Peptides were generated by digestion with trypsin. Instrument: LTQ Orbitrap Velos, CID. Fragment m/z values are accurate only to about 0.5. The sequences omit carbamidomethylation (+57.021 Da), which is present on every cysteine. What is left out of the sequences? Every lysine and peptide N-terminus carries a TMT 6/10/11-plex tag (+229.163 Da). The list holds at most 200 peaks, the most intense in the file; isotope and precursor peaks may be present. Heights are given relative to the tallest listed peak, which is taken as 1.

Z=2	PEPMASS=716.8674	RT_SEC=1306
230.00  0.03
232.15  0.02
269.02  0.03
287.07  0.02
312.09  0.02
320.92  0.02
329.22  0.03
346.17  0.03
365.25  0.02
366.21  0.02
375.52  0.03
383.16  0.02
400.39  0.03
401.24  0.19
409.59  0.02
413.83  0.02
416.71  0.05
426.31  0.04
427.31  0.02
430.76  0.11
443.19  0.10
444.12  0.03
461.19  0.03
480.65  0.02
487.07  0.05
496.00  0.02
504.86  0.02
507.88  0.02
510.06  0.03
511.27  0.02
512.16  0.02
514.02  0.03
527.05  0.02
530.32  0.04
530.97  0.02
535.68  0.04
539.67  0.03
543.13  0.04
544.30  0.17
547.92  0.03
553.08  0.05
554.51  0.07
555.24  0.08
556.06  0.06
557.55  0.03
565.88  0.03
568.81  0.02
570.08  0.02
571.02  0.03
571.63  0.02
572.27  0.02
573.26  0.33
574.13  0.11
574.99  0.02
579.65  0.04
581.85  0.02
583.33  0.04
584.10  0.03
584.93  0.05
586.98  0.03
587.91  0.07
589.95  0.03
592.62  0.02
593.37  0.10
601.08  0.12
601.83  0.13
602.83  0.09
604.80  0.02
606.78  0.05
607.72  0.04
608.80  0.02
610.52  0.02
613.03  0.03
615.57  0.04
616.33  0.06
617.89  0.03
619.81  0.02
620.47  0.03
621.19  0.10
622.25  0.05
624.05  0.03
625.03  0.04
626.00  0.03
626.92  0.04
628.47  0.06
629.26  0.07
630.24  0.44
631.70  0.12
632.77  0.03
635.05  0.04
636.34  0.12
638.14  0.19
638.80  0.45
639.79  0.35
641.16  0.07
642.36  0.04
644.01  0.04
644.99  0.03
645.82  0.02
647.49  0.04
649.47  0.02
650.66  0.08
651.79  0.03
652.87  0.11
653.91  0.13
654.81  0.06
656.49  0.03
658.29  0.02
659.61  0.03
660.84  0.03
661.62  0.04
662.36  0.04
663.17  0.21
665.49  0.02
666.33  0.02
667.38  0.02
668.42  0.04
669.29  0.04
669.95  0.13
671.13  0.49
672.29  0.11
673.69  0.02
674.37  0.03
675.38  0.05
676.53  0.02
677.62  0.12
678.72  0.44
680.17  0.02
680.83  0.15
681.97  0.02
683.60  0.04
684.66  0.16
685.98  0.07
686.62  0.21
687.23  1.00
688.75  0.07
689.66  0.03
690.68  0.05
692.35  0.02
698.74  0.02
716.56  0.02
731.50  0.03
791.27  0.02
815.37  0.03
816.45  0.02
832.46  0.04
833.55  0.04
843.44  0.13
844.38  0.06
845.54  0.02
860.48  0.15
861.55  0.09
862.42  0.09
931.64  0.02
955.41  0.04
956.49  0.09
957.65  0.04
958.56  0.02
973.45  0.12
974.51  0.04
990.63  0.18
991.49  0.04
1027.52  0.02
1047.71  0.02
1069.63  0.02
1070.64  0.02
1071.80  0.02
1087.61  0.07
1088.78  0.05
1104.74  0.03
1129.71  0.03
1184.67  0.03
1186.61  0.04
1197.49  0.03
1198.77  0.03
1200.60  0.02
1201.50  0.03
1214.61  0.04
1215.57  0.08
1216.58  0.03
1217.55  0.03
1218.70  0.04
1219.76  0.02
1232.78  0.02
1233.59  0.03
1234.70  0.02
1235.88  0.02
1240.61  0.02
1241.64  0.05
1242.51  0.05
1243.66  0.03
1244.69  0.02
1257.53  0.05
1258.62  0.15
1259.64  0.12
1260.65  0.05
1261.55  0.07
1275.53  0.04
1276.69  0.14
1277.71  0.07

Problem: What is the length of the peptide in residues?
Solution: 10 residues in total.

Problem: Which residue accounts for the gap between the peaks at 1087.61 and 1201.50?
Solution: Measured gap 113.89 versus residue mass 114.04: a match to asparagine (N).

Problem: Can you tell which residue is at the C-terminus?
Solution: R, that is, arginine.

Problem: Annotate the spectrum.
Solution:
mz,ion
346.17,y3
426.31,b2-NH3
427.31,b2-NH3 13C
430.76,b5^2+
443.19,b2 or y4-NH3
544.30,b7^2+
573.26,y5
574.13,y5 13C
630.24,b9^2+
843.44,b5-NH3
860.48,b5
861.55,b5 13C
862.42,y7
956.49,b6-NH3
957.65,b6-NH3 13C
973.45,b6
974.51,b6 13C
990.63,y8
991.49,y8 13C
1087.61,b7
1088.78,b7 13C
1201.50,b8
1240.61,b9-H2O
1258.62,b9
1259.64,b9 13C

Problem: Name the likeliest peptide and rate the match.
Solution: GRQCEINNGR (prob. 99%)

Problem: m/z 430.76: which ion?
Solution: mz=430.76; ion=b5^2+; description=the first 5 residues (GRQCE), charge 2+

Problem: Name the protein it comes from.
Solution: Plastid light harvesting protein (PCAL00307_LOCUS15841, A0A7S4E9Y2), residues 209 to 218.